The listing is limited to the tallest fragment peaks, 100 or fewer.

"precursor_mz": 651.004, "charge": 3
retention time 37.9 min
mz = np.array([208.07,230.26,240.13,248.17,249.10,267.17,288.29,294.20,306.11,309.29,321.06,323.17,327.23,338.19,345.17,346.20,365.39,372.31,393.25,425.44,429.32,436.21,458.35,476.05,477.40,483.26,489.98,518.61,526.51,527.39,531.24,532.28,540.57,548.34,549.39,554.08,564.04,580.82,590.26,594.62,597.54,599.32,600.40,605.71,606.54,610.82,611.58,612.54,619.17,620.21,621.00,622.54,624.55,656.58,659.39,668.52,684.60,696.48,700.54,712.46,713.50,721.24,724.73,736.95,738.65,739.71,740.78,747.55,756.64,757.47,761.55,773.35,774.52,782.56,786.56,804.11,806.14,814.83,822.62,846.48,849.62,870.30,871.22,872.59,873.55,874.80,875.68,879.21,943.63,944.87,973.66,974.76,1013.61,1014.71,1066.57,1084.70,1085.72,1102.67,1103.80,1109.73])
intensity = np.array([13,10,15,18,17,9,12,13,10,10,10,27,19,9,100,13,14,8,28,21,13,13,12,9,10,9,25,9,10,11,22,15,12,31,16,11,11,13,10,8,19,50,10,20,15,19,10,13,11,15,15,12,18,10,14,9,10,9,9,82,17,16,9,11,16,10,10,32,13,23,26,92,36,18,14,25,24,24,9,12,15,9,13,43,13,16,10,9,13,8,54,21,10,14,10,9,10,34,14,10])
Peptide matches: {"(+57.02)-HQLYIHETVNSNIPTK": "50%", "H(+57.02)QLYIHETVNSNIPTK": "35%"}
Measured neutral mass: 1949.990 Da
Identified fragments (best match):
ion	m/z
y2	248.17
b2	323.17
y3	345.17
b6++	425.44
b3	436.21
y4	458.35
b7++	489.98
b8++	540.57
b4	599.32
b4 M+1	600.40
y6	659.39
b5	712.46
b5 M+1	713.50
b12++	747.55
y7	773.35
y7 M+1	774.52
b13++	804.11
b6	849.62
y8	872.59
y8 M+1	873.55
y15++	879.21
y9	973.66
y9 M+1	974.76
y10	1102.67
y10 M+1	1103.80

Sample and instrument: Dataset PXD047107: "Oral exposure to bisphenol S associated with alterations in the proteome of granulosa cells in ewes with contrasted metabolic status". The sample material stems from Ovis aries. The digest was prepared with trypsin. Recorded on LTQ Orbitrap Velos. Fragment tolerance: 0.5 m/z.